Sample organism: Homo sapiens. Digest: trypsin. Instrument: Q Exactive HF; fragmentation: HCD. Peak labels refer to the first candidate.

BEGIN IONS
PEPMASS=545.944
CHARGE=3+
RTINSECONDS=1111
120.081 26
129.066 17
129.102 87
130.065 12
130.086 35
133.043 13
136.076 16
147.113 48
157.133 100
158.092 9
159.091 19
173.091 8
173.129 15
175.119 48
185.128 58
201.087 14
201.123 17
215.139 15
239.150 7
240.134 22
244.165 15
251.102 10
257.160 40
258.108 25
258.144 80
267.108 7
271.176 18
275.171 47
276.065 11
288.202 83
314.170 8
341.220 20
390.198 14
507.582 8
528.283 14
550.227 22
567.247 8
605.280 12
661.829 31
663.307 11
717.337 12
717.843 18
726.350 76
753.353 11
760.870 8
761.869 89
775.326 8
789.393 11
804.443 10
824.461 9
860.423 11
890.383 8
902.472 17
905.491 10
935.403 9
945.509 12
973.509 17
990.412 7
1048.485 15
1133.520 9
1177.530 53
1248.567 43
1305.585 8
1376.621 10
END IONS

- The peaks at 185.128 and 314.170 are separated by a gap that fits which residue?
  With a residue mass of 129.043, glutamate (E) matches the gap of 129.042.

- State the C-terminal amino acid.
  K, that is, lysine.

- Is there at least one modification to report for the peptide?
  Yes. To report: carbamidomethylation on C10.

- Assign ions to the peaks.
  120.081 -> imm(F), 129.102 -> y_1-H2O, 130.086 -> y_1-NH3, 133.043 -> imm(C(cam)), 147.113 -> y_1, 157.133 -> a_2, 173.091 -> int(AE-CO), 185.128 -> b_2, 201.087 -> int(AE), 257.160 -> y_2-H2O, 258.144 -> y_2-NH3, 267.108 -> y_4-NH3++, 275.171 -> y_2, 276.065 -> int(C(cam)D), 314.170 -> b_3, 390.198 -> y_3, 550.227 -> y_4, 661.829 -> y_10++, 663.307 -> y_5, 717.843 -> y_11-NH3++, 726.350 -> y_11++, 753.353 -> y_12-NH3++, 761.869 -> y_12++, 945.509 -> a_8, 973.509 -> b_8

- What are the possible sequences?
  LAEINREFLC(cam)DQK - confident, 99%

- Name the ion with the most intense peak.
  m/z 157.133 is identified as a_2, representing the first 2 residues (LA), charge 1+, minus CO.

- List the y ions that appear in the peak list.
  y1, y2, y3, y4, y5, y10, y11 and y12.

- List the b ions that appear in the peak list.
  b2, b3 and b8.